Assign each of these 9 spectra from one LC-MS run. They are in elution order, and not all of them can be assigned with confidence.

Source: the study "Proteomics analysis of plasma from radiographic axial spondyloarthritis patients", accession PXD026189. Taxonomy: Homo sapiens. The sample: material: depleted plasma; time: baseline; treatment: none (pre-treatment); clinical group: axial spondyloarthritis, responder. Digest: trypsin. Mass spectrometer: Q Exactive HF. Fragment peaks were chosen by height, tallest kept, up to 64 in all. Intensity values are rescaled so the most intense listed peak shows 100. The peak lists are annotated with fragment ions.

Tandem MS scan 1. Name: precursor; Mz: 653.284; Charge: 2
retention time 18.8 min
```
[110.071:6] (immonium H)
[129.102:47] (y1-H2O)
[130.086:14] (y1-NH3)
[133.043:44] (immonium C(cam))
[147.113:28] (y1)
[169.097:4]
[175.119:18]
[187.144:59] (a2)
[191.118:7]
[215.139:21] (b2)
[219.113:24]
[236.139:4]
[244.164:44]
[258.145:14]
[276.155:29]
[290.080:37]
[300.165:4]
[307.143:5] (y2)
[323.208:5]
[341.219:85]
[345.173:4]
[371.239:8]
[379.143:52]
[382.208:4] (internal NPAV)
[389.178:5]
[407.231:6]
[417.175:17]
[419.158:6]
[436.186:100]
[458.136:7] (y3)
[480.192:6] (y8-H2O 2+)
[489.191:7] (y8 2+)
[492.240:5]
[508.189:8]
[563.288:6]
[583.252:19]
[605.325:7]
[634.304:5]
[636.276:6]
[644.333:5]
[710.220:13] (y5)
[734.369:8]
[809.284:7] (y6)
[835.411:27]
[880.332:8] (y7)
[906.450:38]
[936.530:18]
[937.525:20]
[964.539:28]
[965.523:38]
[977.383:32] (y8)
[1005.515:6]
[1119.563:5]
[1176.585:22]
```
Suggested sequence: TINPAVDHC[Trioxidation]C[Carbamidomethyl]K (prob. 90%)
Source protein: Afamin (AFM, P43652); Protein positions: 490-500; Order taken from the database: T1-I2, D7-H8

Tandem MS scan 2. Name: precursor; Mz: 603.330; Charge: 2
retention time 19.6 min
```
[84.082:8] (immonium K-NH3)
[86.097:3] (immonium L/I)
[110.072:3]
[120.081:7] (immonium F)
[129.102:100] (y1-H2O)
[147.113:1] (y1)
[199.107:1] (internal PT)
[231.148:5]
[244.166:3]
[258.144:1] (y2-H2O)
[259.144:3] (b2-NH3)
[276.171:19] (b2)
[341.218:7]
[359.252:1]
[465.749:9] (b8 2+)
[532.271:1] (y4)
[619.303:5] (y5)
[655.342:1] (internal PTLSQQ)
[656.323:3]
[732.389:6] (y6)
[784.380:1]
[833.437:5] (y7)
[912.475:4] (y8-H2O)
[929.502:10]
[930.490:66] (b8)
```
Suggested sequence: FKPTLSQQQ[Deamidated]K (prob. 40%); or FKPTLSQ[Deamidated]QQK (prob. 35%); or FKPTLSQQ[Deamidated]QK (prob. 25%)
Too few site-determining ions to place the modification firmly.

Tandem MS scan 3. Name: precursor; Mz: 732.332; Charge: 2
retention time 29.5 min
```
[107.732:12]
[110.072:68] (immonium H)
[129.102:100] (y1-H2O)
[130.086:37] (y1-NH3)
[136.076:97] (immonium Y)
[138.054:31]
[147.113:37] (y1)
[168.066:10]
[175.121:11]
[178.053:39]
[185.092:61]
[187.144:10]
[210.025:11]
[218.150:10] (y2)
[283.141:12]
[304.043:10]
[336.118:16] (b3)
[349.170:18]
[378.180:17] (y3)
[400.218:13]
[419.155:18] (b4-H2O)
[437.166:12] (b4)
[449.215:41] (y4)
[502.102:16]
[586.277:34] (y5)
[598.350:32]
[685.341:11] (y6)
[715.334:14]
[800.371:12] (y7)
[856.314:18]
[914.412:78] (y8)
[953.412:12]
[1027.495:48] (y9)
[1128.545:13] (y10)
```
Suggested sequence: GDYTLNN[Deamidated]VHAC[Carbamidomethyl]AK (prob. 95%)
Source protein: Complement component C8 beta chain (C8B, P07358); Protein positions: 368-380; Order taken from the database: G1-Y3

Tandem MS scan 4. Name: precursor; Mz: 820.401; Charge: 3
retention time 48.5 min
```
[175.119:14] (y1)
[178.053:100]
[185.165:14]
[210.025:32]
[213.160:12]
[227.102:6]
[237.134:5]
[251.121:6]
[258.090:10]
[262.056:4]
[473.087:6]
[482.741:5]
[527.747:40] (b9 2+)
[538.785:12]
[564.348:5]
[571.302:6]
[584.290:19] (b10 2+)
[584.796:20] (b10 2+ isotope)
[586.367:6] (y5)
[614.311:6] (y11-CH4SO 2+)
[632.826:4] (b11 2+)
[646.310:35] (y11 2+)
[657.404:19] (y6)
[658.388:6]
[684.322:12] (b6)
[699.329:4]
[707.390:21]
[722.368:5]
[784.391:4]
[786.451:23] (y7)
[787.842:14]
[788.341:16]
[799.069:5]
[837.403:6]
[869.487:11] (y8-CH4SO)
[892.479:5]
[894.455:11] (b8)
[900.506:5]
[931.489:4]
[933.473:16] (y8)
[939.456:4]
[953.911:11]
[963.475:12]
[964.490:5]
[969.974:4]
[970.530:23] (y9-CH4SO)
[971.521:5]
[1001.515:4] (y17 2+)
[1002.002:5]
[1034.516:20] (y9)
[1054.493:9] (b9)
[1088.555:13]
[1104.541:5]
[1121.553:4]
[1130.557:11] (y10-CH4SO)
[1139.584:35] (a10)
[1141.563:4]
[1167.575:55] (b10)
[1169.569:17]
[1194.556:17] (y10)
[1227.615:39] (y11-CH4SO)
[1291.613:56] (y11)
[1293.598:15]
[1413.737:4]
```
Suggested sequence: MSTHARPIC[Carbamidomethyl]LPC[Carbamidomethyl]TM[Oxidation]EANLALR as its M+1 isotope (prob. 99%)
Source protein: Complement C2 (C2, P06681); Protein positions: 573-593; Order taken from the database: M1-H4, A5-R6, P7-I8, N17-L20

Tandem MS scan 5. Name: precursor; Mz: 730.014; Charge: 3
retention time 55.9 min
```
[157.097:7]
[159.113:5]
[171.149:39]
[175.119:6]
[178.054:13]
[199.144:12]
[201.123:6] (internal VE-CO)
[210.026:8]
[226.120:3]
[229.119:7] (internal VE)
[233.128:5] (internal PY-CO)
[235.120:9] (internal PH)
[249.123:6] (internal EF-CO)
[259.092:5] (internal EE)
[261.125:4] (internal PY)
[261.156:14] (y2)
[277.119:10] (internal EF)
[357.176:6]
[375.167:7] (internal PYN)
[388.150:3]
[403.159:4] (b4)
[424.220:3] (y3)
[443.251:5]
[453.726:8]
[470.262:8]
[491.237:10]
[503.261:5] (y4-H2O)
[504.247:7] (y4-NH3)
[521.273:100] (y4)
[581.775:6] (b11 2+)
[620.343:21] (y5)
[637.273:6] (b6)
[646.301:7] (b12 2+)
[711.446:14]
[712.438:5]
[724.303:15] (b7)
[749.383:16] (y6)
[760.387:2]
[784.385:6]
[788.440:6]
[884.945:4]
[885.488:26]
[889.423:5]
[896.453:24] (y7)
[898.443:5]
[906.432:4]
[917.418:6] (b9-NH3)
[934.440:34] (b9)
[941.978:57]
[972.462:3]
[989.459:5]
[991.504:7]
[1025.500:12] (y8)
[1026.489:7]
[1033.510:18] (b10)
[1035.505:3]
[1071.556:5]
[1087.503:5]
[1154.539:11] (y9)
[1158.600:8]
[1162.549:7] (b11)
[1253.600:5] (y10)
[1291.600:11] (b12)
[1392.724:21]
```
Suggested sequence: SSNNPHSPIVEEFQ[Deamidated]VPYNK as its M+1 isotope (prob. 60%); or anything else (prob. 40%)

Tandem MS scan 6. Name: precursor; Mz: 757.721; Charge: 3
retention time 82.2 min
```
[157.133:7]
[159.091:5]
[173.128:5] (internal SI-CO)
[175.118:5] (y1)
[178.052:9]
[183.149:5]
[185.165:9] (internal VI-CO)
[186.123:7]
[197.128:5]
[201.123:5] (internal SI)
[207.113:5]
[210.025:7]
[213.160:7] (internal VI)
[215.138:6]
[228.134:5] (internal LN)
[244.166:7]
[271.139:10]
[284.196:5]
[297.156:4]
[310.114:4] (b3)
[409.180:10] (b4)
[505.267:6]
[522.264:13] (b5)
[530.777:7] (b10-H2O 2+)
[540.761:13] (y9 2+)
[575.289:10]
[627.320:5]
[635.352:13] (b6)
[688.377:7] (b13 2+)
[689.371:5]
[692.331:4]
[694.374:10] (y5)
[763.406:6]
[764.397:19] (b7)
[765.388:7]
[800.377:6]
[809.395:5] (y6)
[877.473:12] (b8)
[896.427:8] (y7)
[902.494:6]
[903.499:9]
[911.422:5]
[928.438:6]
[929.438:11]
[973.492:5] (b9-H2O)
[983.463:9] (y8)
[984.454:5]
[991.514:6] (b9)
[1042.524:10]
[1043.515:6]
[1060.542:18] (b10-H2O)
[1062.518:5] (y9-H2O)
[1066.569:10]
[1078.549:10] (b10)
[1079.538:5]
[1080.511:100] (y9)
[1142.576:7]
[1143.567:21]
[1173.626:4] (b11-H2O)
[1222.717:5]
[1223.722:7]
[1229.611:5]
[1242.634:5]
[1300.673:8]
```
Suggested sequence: DGHVILQ[Deamidated]LNSIPSSDFLC[Carbamidomethyl]VR (prob. 95%)
Source protein: Complement C5 (C5, P01031); Protein positions: 1457-1476; Order taken from the database: D1-H3, F16-V19

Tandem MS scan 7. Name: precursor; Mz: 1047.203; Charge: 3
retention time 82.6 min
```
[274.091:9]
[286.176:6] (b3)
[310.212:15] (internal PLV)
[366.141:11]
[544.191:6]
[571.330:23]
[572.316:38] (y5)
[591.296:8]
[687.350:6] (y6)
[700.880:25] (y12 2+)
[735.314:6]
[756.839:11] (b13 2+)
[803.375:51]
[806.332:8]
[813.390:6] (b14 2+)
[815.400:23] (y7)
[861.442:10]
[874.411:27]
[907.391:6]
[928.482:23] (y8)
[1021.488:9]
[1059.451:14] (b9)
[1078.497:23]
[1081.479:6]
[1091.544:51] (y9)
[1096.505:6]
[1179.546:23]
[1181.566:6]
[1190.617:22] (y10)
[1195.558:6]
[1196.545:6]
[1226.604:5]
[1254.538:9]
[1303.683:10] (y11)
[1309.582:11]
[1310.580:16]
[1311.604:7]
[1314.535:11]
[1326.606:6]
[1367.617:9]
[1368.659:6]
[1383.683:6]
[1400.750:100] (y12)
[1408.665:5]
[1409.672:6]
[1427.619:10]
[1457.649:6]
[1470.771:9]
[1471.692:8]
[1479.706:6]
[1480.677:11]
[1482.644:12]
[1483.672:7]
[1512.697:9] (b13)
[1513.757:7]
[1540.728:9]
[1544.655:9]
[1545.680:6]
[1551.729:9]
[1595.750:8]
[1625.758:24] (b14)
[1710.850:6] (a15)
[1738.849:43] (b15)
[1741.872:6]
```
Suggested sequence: VVSMDENFHPLNELIPLVYIQDPKGN[Deamidated]R as its M+1 isotope (prob. 90%)
Source protein: Alpha-2-macroglobulin (A2M, P01023); Protein positions: 148-174; Order taken from the database: V1-S3, M4-H9, P10-E13, P23-R27

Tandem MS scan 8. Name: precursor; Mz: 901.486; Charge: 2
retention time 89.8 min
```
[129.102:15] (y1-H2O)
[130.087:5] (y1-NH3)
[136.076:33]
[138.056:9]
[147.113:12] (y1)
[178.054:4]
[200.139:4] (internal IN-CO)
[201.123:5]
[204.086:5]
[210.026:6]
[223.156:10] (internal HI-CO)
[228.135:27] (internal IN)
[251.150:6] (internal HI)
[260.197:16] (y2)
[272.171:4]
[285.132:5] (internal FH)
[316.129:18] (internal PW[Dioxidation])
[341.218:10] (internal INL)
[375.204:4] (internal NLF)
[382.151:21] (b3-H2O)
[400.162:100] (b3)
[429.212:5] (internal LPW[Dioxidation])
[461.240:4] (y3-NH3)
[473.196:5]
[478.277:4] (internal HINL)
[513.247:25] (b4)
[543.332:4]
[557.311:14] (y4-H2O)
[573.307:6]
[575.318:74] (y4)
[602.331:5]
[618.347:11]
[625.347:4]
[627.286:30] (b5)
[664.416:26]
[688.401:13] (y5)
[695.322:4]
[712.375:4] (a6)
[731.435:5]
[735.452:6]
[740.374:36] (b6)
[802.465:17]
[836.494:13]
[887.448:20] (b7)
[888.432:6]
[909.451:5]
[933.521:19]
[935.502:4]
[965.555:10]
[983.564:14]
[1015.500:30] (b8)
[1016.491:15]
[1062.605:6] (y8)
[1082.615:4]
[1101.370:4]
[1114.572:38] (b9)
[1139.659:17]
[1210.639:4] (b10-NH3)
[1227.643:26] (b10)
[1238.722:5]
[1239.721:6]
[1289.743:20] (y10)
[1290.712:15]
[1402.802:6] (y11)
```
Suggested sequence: DFHINLFQVLPW[Dioxidation]LK (prob. 90%)
Source protein: Complement factor B (CFB, P00751); Protein positions: 740-753; Order taken from the database: D1-H3, P11-W12

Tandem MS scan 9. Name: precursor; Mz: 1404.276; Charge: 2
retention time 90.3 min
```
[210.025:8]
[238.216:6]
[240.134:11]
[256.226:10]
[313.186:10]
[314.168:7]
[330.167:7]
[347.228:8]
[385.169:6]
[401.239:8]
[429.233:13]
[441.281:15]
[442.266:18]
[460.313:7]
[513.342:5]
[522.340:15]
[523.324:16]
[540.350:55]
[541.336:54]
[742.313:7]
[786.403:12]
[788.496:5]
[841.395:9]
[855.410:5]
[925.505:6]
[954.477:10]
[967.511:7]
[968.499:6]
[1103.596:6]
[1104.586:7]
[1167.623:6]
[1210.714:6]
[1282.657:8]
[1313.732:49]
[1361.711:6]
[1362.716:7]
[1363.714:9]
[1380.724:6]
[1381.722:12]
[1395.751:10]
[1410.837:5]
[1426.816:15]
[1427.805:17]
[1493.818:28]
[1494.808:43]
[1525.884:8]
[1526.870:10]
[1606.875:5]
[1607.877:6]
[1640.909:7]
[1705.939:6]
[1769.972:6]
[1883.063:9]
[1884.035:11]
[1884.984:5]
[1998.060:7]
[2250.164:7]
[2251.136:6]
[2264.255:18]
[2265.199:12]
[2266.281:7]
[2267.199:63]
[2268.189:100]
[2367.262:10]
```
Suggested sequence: none found